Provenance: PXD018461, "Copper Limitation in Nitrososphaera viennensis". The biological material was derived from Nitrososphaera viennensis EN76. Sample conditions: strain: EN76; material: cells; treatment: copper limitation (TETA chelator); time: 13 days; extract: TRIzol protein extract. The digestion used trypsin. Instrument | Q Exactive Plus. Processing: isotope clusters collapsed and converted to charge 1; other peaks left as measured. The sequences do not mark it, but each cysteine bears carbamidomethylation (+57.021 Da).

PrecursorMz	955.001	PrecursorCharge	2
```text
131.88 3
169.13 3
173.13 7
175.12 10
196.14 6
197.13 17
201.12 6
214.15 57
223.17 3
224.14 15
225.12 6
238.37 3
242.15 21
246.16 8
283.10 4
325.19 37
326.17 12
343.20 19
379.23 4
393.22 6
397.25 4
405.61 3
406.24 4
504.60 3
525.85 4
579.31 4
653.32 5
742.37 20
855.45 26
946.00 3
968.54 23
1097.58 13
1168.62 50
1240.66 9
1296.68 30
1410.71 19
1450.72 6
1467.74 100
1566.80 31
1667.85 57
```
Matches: {"QITVGNGAAEIIYWFAR": "high, 99%"}
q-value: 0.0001
Source protein: Aminotransferase (NVIE_024330, A0A060HMI5)
Position in protein: 77-93
Stretches of unproven order: Q1-I2, G7-A8
Ions assigned:
m/z 1467.74: y13
m/z 1667.85: y15
m/z 214.15: a2
m/z 1168.62: y9
m/z 325.19: b3-H2O
m/z 1566.80: y14
m/z 1296.68: y11
m/z 855.45: y6
m/z 968.54: y7
m/z 242.15: b2
m/z 742.37: y5
m/z 343.20: b3
m/z 1410.71: y12
m/z 224.14: b2-H2O
m/z 1097.58: y8
m/z 326.17: b3-NH3
m/z 175.12: y1
m/z 246.16: y2
m/z 173.13: TV-CO internal
m/z 201.12: TV internal
m/z 1450.72: y13-NH3
m/z 225.12: b2-NH3
m/z 393.22: y3
m/z 653.32: b7-NH3
m/z 579.31: y4
m/z 946.00: precursor-H2O++